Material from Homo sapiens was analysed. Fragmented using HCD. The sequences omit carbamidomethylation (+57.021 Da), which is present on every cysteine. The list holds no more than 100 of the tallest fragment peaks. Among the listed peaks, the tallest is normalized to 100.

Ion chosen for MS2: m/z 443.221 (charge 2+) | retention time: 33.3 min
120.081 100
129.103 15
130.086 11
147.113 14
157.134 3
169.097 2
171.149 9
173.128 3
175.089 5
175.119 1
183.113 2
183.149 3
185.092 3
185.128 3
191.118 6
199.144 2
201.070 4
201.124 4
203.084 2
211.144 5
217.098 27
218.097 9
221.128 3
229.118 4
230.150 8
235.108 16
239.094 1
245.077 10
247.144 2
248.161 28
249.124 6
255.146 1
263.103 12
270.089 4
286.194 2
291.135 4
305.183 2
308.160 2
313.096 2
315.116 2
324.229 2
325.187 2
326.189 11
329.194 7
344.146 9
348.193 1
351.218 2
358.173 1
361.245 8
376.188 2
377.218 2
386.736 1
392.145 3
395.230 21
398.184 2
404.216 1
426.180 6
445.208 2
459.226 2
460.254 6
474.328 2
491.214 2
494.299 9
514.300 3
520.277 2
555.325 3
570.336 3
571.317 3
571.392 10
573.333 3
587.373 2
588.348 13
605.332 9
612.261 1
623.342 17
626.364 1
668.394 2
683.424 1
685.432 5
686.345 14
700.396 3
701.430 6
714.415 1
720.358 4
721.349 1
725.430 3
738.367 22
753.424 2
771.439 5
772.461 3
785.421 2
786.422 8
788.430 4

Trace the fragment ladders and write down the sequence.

Precursor m/z = 443.221, charge = 2+, neutral mass = 884.427 Da.

We read the y series from the C-terminus, starting from water plus a proton (19.018):
y1 147.113: +128.095 = K
y2 248.161: +101.048 = T
y3 395.230: +147.069 = F
y4 494.299: +99.069 = V
y5 623.342: +129.043 = E
y6 738.367: +115.025 = D
Step from the last y ion to MH+: 147.07 = F

b ladder from the N-terminus, baseline proton = 1.007:
b2 263.103: +262.096 = a mass that would fit D + F, or M + M
b3 392.145: +129.042 = E
b4 491.214: +99.069 = V
From the last b ion to the whole peptide (MH+, less water): 376.21 = an open gap

Record: peptide FDEVFTK, matched; mass 884.428 Da, calculated.

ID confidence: 0.99
Fragment assignments: Imm-F at 120.08 | y1-H2O at 129.10 | y1-NH3 at 130.09 | y1 at 147.11 | EV-CO internal at 201.12 | FT-CO internal at 221.13 | EV internal at 229.12 | y2-H2O at 230.15 | a2 at 235.11 | DE internal at 245.08 | VF internal at 247.14 | y2 at 248.16 | FT internal at 249.12 | b2 at 263.10 | DEV internal at 344.15 | VFT internal at 348.19 | EVF internal at 376.19 | y3-H2O at 377.22 | b3 at 392.15 | y3 at 395.23 | b4 at 491.21 | y4 at 494.30 | y5-H2O at 605.33 | y5 at 623.34 | y6-H2O at 720.36 | y6 at 738.37